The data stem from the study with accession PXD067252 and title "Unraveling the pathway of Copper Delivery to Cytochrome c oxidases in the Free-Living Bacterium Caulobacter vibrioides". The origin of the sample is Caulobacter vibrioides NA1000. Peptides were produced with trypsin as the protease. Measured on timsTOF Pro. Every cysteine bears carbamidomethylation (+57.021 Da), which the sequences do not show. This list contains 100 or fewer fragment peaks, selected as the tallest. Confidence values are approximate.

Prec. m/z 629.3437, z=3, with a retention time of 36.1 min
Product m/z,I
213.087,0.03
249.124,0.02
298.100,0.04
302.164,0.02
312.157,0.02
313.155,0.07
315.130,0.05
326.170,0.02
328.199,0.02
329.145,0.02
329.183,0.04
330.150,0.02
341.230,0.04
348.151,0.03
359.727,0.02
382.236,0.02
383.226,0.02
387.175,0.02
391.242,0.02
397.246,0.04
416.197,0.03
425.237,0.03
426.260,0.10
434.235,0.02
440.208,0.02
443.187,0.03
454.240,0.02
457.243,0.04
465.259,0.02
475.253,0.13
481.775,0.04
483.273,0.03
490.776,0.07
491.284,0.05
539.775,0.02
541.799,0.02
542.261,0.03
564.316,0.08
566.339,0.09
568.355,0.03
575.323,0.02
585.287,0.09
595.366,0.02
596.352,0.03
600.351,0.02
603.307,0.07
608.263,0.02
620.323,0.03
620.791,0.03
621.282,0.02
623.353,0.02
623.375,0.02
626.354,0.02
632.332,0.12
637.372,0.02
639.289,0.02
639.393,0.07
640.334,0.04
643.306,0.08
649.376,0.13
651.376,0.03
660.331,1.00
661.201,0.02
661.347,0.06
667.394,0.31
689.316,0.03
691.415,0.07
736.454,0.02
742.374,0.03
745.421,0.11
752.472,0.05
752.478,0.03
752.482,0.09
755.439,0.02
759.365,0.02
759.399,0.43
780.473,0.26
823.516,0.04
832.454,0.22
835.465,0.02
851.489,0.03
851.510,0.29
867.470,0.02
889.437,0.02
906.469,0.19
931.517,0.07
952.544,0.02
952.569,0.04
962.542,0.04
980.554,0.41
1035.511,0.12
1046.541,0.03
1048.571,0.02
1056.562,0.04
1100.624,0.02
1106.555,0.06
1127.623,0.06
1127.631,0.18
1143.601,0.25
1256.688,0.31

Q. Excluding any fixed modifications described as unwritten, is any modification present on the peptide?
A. None to report.

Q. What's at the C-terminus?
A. Lysine, written K.

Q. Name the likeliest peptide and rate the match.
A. ALRPQTLAEFVGQEQAK [high, 99%]

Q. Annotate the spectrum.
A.
| m/z | ion |
|---|---|
| 315.130 | int GQE |
| 328.199 | y3-H2O |
| 329.145 | int EQA |
| 329.183 | y3-NH3 |
| 341.230 | b3 |
| 426.260 | b8^2+ |
| 443.187 | int GQEQ |
| 457.243 | y4-H2O |
| 475.253 | y4 |
| 481.775 | b9-H2O^2+ |
| 490.776 | b9^2+ |
| 564.316 | b10^2+ |
| 566.339 | b5 |
| 603.307 | y5 |
| 639.393 | a6 |
| 640.334 | int PQTLAE |
| 643.306 | y6-NH3 |
| 649.376 | b6-H2O |
| 660.331 | y6 |
| 667.394 | b6 |
| 742.374 | y7-NH3 |
| 752.478 | a7 |
| 759.399 | y7 |
| 780.473 | b7 |
| 823.516 | a8 |
| 851.510 | b8 |
| 889.437 | y8-NH3 |
| 906.469 | y8 |
| 962.542 | b9-H2O |
| 980.554 | b9 |
| 1035.511 | y9 |
| 1106.555 | y10 |
| 1127.623 | b10 |

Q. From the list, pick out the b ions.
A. b3, b5, b6, b7, b8, b9 and b10.

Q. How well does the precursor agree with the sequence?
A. Calculated m/z: 629.3425; error: +1.9 ppm.